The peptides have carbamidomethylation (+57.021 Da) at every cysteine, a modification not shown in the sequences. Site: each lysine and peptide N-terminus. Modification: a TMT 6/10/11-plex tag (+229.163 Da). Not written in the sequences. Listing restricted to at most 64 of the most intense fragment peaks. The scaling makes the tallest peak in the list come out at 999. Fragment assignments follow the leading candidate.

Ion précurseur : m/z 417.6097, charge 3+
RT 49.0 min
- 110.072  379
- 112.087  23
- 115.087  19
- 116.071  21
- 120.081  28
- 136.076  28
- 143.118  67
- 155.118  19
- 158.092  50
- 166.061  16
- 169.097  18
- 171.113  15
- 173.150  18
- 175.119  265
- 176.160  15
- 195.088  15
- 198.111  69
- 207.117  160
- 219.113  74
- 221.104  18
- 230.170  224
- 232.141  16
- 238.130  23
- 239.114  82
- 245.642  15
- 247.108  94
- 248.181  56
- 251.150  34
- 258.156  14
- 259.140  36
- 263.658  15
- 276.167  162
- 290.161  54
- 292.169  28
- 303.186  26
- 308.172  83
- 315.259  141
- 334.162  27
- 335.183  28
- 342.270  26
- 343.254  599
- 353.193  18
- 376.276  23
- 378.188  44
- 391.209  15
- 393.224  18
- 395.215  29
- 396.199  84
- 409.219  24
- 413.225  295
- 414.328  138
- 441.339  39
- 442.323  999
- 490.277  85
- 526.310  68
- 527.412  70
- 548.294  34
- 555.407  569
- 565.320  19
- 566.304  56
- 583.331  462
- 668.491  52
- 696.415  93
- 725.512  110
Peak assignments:
mz,ion
110.072,imm H
112.087,imm R-NH3
143.118,internal IG-CO
158.092,y1-NH3
171.113,internal IG
175.119,y1
198.111,y3-H2O++
207.117,y3++
221.104,internal HT-H2O
230.170,cleaved tag
239.114,internal HT
251.150,internal IH
258.156,y2-H2O
259.140,y2-NH3
263.658,y4++
276.167,y2
292.169,y5++
308.172,internal GIH
315.259,a1
343.254,b1
395.215,y3-H2O
396.199,y3-NH3
409.219,internal GIHT
413.225,y3
414.328,a2
442.323,b2
526.310,y4
527.412,a3
555.407,b3
565.320,y5-H2O
566.304,y5-NH3
583.331,y5
668.491,b4
696.415,y6
725.512,b5
Peptide: LVLIGIHTR, 99%
PTMs: only the fixed ones
Bond coverage: 8 of 8
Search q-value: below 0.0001
From protein: Bifunctional protein PyrR (pyrR, Q31NM0)
Observed mass: 1249.807 Da
Order not shown by the fragments: none

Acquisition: Biological source: Synechococcus elongatus PCC 7942 = FACHB-805. Sample conditions: strain: PCC 7942. Protein digestion was performed with trypsin. Instrument for these spectra: Q Exactive HF.